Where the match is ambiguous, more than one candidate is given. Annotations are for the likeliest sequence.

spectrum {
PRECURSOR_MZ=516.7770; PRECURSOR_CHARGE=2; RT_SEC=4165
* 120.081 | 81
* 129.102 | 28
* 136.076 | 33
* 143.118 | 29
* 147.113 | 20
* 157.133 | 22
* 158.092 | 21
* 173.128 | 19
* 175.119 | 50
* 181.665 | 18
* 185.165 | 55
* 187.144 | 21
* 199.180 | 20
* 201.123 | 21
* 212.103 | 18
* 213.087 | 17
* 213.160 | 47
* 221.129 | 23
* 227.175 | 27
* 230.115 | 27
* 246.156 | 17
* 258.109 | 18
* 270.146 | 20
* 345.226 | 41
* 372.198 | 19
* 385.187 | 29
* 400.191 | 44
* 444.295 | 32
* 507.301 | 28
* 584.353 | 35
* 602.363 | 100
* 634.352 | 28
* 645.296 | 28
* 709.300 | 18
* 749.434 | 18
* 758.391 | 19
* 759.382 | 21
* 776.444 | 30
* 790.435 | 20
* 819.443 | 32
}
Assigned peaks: 175.12 (y1 +R), 246.16 (y2 +A), 345.23 (y3 +V), 444.30 (y4 +V), 602.36 (y6 +GT), 749.43 (y7 +F), 158.09 (y1-NH3), 584.35 (y6-H2O), 120.08 (imm F)
Best match: (-17.03)-QATFGTVVAR
Reliability: confident
Alternative assignments: -
Modified residues: cyclisation to pyroglutamate on the N-terminus | Error: -0.5 ppm | Intensity explained: 33% | Bonds covered: 6 of 9 | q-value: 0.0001 | Source protein: Phenolphthiocerol/phthiocerol polyketide synthase subunit B (ppsB, P9WQE5) | Location: 518-527 | Organism: Mycobacterium tuberculosis | Measured neutral mass: 1031.539 Da | Stretches of unproven order: Q1-T3, G5-T6

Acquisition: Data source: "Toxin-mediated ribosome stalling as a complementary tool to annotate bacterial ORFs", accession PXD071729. Organism(s): Mycobacterium tuberculosis H37Rv. Proteolysis was carried out with trypsin. Instrument: Orbitrap Eclipse.